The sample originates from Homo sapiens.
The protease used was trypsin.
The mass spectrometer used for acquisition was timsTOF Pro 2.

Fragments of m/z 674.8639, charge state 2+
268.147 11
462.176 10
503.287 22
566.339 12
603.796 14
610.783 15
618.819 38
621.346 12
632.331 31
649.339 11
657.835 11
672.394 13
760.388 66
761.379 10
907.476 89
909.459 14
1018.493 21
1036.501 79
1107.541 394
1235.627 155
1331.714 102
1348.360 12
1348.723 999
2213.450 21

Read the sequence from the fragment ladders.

Neutral precursor mass: 1347.713 Da, from m/z 674.8639 at charge 2+.

y series (read from the C-terminus; start 19.018, water plus a proton):
y? 503.287: +484.269 = residues not identified by this step
y? 632.331: +129.044 = E
y? 760.388: +128.057 = Q
y? 907.476: +147.088 = F
y? 1036.501: +129.025 = E
y? 1107.541: +71.040 = A
y? 1235.627: +128.086 = K
Spacing between the final y ion and MH+: 113.09 = L/I

These singly charged ions give only part of the sequence: LKAEFQE[484.269]. Any L could be I.

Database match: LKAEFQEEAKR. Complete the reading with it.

The gap of 484.269 is EAKR, calculated 484.276.
Total: 1347.715 Da calculated, 1347.713 Da from the precursor.

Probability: 99%
Annotation: y9 (1107.541) | y10 (1235.627) | y7 (907.476) | y8 (1036.501) | y6 (760.388) | y5 (632.331) | y4 (503.287) | y8-H2O (1018.493)